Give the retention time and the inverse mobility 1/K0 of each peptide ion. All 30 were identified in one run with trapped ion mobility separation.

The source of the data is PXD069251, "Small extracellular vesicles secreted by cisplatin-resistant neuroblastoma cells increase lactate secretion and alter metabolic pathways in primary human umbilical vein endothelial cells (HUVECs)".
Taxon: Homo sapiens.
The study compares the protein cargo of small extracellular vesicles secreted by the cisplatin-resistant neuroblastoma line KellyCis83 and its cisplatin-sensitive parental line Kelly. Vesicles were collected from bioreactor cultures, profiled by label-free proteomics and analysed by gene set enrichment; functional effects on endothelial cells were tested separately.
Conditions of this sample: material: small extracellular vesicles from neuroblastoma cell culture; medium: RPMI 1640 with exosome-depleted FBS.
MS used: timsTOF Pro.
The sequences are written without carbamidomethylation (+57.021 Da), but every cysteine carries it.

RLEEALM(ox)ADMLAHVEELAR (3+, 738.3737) RT 44.1 min; 1/K0 = 1.028
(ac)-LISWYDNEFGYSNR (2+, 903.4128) RT 50.6 min; 1/K0 = 1.100
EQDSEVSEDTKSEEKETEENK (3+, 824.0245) RT 10.6 min; 1/K0 = 0.964
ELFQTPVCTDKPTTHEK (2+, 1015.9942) RT 19.8 min; 1/K0 = 1.163
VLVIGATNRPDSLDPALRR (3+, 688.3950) RT 29.1 min; 1/K0 = 0.923
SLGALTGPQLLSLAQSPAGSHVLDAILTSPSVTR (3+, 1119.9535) RT 57.8 min; 1/K0 = 1.062
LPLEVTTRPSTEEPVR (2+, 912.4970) RT 25.2 min; 1/K0 = 1.112
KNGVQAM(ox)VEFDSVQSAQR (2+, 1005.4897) RT 21.1 min; 1/K0 = 1.138
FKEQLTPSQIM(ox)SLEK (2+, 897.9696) RT 27.9 min; 1/K0 = 1.093
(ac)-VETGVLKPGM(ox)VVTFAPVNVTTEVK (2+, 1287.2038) RT 46.1 min; 1/K0 = 1.311
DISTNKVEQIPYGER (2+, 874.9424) RT 23.9 min; 1/K0 = 1.058
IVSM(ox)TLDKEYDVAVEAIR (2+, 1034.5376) RT 37.5 min; 1/K0 = 1.213
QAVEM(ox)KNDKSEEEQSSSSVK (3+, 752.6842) RT 7.9 min; 1/K0 = 0.905
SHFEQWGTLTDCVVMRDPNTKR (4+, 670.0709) RT 30.0 min; 1/K0 = 0.898
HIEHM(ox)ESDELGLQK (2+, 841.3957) RT 12.8 min; 1/K0 = 1.065
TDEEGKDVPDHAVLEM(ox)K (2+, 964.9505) RT 15.7 min; 1/K0 = 1.107
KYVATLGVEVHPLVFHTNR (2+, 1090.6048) RT 29.9 min; 1/K0 = 1.252
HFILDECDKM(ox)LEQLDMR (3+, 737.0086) RT 34.8 min; 1/K0 = 0.913
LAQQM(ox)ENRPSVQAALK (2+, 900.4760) RT 16.2 min; 1/K0 = 1.113
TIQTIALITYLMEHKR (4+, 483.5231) RT 46.2 min; 1/K0 = 0.771
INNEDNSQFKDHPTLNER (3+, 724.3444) RT 14.9 min; 1/K0 = 0.914
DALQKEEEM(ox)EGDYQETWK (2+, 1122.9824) RT 25.8 min; 1/K0 = 1.248
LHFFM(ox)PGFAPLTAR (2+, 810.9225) RT 40.3 min; 1/K0 = 1.058
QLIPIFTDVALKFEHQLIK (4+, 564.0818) RT 56.2 min; 1/K0 = 0.839
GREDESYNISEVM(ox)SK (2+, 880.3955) RT 17.1 min; 1/K0 = 1.061
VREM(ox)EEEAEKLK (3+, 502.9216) RT 9.7 min; 1/K0 = 0.784
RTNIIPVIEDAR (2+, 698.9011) RT 28.0 min; 1/K0 = 0.982
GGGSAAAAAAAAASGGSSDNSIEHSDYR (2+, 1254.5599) RT 21.3 min; 1/K0 = 1.383
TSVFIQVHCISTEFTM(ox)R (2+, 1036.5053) RT 38.9 min; 1/K0 = 1.234
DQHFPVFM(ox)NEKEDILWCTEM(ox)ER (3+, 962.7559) RT 38.3 min; 1/K0 = 0.977